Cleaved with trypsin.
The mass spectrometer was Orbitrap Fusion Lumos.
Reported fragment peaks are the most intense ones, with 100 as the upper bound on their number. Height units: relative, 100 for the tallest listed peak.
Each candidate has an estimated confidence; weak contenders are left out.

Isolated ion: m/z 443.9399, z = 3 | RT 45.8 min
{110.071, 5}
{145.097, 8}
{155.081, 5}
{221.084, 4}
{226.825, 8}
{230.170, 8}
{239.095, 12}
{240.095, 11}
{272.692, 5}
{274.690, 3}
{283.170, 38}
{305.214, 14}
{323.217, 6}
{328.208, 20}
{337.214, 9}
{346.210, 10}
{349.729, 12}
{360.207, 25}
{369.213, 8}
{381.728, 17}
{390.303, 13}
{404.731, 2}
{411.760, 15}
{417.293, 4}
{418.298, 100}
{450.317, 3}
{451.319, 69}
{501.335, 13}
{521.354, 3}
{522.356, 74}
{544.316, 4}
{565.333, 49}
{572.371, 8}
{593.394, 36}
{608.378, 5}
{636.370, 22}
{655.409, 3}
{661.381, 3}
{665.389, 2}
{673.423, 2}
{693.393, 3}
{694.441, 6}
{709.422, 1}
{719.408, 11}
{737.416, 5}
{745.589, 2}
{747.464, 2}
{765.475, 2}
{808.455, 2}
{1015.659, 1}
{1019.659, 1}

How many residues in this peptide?
Peptide length = 7 residues.

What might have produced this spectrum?
- [+304.2071]-IM[+15.9949]ATAAK[+304.2071] (0.99)

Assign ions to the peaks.
305.214 [intact tag] | 390.303 [a1] | 418.298 [b1] | 451.319 [y1] | 501.335 [b2-CH4SO] | 522.356 [y2] | 565.333 [b2] | 572.371 [b3-CH4SO] | 593.394 [y3] | 608.378 [a3] | 636.370 [b3] | 673.423 [b4-CH4SO] | 694.441 [y4] | 709.422 [a4] | 719.408 [b4-H2O] | 737.416 [b4] | 747.464 [y5-H2O] | 765.475 [y5] | 808.455 [b5]